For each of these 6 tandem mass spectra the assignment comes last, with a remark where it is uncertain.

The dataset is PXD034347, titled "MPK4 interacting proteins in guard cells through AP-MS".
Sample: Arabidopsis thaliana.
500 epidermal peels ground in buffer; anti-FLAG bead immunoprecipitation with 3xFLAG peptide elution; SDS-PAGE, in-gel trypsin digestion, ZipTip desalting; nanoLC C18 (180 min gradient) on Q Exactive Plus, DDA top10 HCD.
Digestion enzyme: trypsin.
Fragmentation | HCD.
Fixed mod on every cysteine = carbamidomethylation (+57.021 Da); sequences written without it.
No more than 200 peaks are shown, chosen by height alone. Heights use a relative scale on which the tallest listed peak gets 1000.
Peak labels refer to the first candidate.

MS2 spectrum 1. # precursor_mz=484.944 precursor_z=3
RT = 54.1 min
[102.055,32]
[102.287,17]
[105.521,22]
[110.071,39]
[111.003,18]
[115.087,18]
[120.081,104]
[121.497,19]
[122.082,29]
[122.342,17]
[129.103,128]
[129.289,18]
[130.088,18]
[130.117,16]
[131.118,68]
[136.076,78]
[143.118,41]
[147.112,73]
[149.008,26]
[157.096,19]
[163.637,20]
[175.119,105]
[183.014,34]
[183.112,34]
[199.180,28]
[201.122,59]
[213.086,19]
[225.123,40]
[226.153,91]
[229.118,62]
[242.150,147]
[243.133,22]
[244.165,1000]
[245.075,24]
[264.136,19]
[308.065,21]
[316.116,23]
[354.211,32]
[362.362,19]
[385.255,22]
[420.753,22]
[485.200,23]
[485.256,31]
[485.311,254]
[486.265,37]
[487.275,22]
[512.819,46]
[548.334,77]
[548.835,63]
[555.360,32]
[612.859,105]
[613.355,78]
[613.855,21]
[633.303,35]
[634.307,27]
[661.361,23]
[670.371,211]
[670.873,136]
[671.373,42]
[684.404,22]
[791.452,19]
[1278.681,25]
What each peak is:
ion	m/z
y1 +R	175.119
y3 +PL	385.255
y5 +GL	555.360
y6 +E	684.404
y7++ +R	420.753
y9++ +AL	512.819
y10++ +A	548.334
y11++ +E	612.859
y12++ +D	670.371
b2 +ID	229.118
y12-H2O++	661.361
a2	201.122
int. DEA	316.116
imm E	102.055
y10++ M+1	548.835
y11++ M+1	613.355
y11++ M+2	613.855
y12++ M+1	670.873
y12++ M+2	671.373
Potential peptides:
* IDEAALREGLPLR: 99%
Mods: none
Bond coverage: 9 of 12
Specificity: one end was not made by the enzyme
Stretches of unproven order: A5-L6, G9-L10, P11-L12

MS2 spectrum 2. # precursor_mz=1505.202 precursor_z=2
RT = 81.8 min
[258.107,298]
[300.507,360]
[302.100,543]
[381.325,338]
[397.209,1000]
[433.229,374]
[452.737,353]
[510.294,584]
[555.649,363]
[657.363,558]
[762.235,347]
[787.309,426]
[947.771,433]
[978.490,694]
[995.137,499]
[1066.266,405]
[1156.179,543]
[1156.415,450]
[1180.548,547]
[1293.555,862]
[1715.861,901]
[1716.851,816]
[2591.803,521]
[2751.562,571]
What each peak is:
ion	m/z
y3 +YSK	397.209
y4 +L	510.294
y5 +F	657.363
y8 +GTY	978.490
y10 +SD	1180.548
y15	1715.861
b3 +N(deam)GE	302.100
b7	787.309
b11	1293.555
int. EQ	258.107
y15 M+1	1716.851
Potential peptides:
* N(deam)GELEQDYKNTPPILDSDGTYFLYSK selected as M+1: 90%
Mods: deamidation on N1
Bond coverage: 8 of 25
Stretches of unproven order: N1-E3, L4-D7, Y8-T11, P12-D16, S17-D18, G19-Y21, Y24-K26

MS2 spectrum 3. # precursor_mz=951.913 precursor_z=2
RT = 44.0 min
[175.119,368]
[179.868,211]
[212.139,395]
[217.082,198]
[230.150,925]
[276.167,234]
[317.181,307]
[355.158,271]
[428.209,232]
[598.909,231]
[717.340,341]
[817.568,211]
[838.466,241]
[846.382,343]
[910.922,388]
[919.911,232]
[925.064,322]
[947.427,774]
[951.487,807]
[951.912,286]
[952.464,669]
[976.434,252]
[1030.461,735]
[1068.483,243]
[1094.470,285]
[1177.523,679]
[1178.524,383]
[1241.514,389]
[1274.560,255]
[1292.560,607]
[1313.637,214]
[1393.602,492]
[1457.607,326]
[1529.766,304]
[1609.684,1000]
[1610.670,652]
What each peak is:
ion	m/z
y1 +R	175.119
y2 +T	276.167
y5 +Y(ph)VV	717.340
y6 +E	846.382
y7 +T	947.427
y8 +M(ox)	1094.470
y9 +F	1241.514
y11 +TD	1457.607
b2 +TK	230.150
b3 +S	317.181
y8-CH4SO	1030.461
y10-CH4SO	1292.560
y11-CH4SO	1393.602
b2-H2O	212.139
b4-H2O	428.209
b13-H2O	1609.684
parent-CH4SO++	919.911
parent++	951.912
int. SE	217.082
Potential peptides:
* TKSETDFM(ox)TEY(ph)VVTR: 99%
Mods: oxidation on M8 and phosphorylation on Y11
Bond coverage: 10 of 14
Stretches of unproven order: T1-K2, T5-D6, Y11-V13

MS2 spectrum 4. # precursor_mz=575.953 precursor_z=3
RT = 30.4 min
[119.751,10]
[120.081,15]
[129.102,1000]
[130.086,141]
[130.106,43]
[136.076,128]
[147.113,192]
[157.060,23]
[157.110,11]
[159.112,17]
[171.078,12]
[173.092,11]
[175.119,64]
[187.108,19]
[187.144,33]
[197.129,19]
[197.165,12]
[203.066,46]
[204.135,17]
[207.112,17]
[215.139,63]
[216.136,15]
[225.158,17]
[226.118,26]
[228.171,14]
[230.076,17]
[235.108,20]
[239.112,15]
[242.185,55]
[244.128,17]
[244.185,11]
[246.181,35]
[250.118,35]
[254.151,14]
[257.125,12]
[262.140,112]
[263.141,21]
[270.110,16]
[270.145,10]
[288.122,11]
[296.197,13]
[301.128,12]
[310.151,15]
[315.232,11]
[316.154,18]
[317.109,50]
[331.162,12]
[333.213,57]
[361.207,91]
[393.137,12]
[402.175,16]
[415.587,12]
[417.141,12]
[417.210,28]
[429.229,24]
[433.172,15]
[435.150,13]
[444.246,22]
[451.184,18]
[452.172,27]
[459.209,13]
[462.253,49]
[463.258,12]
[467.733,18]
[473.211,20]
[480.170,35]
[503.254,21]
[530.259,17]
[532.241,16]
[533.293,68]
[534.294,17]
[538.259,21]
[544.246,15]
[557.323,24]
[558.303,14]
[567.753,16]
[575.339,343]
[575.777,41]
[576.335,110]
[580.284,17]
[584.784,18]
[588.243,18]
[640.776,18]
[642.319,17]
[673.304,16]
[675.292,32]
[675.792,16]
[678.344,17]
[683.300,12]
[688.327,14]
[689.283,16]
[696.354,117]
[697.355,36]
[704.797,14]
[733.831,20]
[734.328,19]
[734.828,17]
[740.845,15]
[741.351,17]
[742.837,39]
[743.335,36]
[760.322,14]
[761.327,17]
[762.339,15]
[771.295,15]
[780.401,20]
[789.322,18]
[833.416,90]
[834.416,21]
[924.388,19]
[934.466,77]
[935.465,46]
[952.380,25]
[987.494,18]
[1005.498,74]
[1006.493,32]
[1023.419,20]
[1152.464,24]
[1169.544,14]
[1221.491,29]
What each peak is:
ion	m/z
y1 +K	147.113
y2 +V	246.181
y3 +S	333.213
y4 +E	462.253
y5 +A	533.293
y6 +Y	696.354
y7 +H	833.416
y7++	417.210
y8 +T	934.466
y8++	467.733
y9 +A	1005.498
y9++	503.254
y10++ +Y	584.784
y13++ +SN(deam)N	742.837
y14+++ +K	538.259
b2 +LK	242.185
b4 +SN(deam)	444.246
b13++	740.845
y1-H2O	129.102
y1-NH3	130.086
y2-H2O	228.171
y6-H2O	678.344
y9-H2O	987.494
y13-H2O++	733.831
b2-NH3	225.158
int. ATH	310.151
int. SN(deam)N	317.109
int. KSN(deam)	331.162
int. N(deam)NY	393.137
int. THY	402.175
int. YAES	451.184
int. YATH	473.211
int. SN(deam)NY	480.170
imm Y	136.076
y1-H2O M+1	130.106
y4 M+1	463.258
y5 M+1	534.294
y6 M+1	697.355
y13-H2O++ M+1	734.328
y13-H2O++ M+2	734.828
b13++ M+1	741.351
y13++ M+1	743.335
y7 M+1	834.416
y8 M+1	935.465
y9 M+1	1006.493
Potential peptides:
* LKSN(deam)NYATHYAESVK: 65%
* LKSNN(deam)YATHYAESVK: 35%
Positional isomers that this scan does not fully resolve.

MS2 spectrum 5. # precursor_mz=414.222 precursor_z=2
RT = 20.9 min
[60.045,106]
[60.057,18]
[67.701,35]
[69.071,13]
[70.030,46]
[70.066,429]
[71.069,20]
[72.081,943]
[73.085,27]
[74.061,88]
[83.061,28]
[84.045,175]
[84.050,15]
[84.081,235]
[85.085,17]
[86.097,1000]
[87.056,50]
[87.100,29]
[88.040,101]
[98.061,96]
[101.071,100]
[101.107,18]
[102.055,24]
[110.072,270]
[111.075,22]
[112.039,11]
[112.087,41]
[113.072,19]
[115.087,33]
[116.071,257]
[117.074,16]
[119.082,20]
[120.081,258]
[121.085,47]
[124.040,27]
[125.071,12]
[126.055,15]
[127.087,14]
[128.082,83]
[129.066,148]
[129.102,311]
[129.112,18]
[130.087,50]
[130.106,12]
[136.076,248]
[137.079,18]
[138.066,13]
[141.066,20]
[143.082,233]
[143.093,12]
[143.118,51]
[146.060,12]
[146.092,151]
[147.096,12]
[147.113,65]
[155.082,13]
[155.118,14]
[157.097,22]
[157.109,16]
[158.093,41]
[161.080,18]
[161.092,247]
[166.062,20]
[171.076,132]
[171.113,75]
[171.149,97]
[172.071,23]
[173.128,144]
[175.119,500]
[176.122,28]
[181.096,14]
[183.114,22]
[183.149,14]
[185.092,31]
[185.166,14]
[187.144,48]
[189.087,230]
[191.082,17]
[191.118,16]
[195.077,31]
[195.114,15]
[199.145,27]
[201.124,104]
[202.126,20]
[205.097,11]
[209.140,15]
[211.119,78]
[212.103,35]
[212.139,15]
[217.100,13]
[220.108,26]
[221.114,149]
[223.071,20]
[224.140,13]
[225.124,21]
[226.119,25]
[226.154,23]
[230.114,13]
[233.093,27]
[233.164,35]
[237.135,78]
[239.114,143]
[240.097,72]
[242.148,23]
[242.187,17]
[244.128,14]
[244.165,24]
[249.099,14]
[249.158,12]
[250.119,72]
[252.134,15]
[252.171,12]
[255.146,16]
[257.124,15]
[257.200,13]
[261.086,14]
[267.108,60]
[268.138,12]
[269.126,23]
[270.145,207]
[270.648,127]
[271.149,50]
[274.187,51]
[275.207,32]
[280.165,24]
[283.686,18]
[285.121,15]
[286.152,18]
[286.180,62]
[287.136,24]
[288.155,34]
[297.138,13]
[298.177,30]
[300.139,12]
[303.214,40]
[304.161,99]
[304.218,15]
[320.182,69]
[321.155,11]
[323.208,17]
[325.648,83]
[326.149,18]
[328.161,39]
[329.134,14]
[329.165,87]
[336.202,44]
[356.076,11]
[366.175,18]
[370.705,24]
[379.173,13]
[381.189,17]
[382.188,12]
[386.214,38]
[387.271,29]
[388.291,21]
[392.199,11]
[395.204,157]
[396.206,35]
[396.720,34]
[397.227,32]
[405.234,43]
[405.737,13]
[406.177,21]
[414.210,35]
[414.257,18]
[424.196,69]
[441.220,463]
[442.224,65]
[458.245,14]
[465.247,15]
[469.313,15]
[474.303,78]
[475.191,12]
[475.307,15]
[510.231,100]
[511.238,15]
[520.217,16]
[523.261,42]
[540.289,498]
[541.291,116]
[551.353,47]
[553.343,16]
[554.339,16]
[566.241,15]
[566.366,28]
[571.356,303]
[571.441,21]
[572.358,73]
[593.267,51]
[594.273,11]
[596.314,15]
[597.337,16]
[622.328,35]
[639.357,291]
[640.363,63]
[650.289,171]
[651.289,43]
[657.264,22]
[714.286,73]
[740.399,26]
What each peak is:
ion	m/z
y1 +R	175.119
y2 +E	304.161
y3 +H	441.220
y4 +V	540.289
y5 +V	639.357
y5++	320.182
y6 +T	740.399
y6++	370.705
b2 +ST	189.087
b3 +V	288.155
y1-H2O	157.109
y1-NH3	158.093
y2-H2O	286.152
y2-NH3	287.136
y3-NH3	424.196
y4-NH3	523.261
y5-NH3	622.328
b2-H2O	171.076
b3-H2O	270.145
a1	60.045
a2	161.092
int. VVH	336.202
int. VHE	366.175
int. VVHE	465.247
imm V	72.081
imm T	74.061
imm E-H2O	84.045
imm E	102.055
imm H	110.072
imm R-NH3	112.087
imm R	129.112
imm V M+1	73.085
imm H M+1	111.075
y1 M+1	176.122
b3-H2O M+1	271.149
y3 M+1	442.224
y4 M+1	541.291
y5 M+1	640.363
Potential peptides:
* STVVHER: 99%
Mods: none
Bond coverage: 6 of 6
Specificity: one end was not made by the enzyme
Stretches of unproven order: none

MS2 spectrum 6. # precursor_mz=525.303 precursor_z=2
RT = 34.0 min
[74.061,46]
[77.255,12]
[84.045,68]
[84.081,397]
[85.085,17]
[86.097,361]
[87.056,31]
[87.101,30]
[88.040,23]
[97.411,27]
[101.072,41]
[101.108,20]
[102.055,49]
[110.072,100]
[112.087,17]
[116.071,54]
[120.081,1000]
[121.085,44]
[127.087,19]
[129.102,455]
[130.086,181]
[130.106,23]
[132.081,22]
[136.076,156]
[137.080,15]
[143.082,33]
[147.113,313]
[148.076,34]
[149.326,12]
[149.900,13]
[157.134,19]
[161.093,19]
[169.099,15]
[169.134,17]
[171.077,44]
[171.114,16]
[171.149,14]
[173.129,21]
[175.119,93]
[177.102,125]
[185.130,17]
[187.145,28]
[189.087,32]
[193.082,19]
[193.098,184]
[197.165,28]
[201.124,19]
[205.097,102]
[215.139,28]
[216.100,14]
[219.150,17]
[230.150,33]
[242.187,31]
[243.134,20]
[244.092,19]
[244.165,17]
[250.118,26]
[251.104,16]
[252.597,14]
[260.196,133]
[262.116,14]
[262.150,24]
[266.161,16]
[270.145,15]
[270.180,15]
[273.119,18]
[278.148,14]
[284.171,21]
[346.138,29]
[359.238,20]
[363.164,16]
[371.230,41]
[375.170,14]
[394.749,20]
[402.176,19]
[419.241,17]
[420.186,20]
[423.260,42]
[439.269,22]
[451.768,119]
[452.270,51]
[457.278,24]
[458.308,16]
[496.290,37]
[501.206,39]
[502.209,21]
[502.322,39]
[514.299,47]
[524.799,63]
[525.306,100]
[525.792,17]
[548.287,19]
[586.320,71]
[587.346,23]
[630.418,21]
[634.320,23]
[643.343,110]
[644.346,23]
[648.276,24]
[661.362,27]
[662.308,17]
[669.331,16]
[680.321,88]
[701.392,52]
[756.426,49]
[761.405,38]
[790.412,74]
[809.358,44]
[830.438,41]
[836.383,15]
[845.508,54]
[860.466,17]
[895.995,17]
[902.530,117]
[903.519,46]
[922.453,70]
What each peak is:
ion	m/z
y1 +K	147.113
y2 +I	260.196
y4 +LE	502.322
y5 +K	630.418
y7++ +GT	394.749
y8 +G	845.508
y8++	423.260
y9 +G	902.530
y9++	451.768
b2 +FG	205.097
b3 +G	262.116
b5 +GT	420.186
b6 +K	548.287
b7 +L	661.362
b8 +E	790.412
y1-H2O	129.102
y1-NH3	130.086
y2-H2O	242.187
y3-H2O	371.230
b5-H2O	402.176
a2	177.102
parent++	525.306
int. LE-CO	215.139
int. GGT	216.100
int. TK	230.150
int. LE	243.134
int. GGGT	273.119
imm T	74.061
imm E-H2O	84.045
imm K-NH3	84.081
imm L/I	86.097
imm K	101.108
imm E	102.055
imm F	120.081
imm K-NH3 M+1	85.085
imm L/I M+1	87.101
imm F M+1	121.085
y1-H2O M+1	130.106
y9++ M+1	452.270
Potential peptides:
* FGGGTKLEIK: 99%
Mods: none
Bond coverage: 8 of 9
Specificity: one end was not made by the enzyme
Stretches of unproven order: G4-T5